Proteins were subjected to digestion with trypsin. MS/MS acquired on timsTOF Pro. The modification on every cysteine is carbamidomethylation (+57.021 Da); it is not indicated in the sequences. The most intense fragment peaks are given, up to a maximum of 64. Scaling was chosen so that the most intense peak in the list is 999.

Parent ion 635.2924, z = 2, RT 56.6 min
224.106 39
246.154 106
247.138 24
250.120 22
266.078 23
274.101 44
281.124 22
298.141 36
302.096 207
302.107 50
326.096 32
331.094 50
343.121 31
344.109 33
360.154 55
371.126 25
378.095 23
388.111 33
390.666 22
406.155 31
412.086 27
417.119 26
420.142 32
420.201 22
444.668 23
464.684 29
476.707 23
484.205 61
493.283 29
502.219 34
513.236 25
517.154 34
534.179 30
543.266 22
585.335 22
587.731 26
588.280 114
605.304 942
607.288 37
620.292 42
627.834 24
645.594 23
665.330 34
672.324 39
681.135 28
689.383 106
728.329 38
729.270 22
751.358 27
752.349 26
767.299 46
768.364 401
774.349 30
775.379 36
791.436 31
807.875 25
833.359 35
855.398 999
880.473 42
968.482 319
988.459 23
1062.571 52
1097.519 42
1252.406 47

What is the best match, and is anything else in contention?
DGELSYPFDAR - 0.99

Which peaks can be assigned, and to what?
- 246.154: y2
- 605.304: y5
- 768.364: y6
- 855.398: y7
- 968.482: y8
- 1097.519: y9
- 302.096: b3
- 502.219: b5
- 588.280: y5-NH3
- 484.205: b5-H2O
- 274.101: a3
- 360.154: internal PFD

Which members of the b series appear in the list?
b3 and b5.

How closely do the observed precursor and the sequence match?
The calculated m/z is 635.2909, so the error is +2.3 ppm.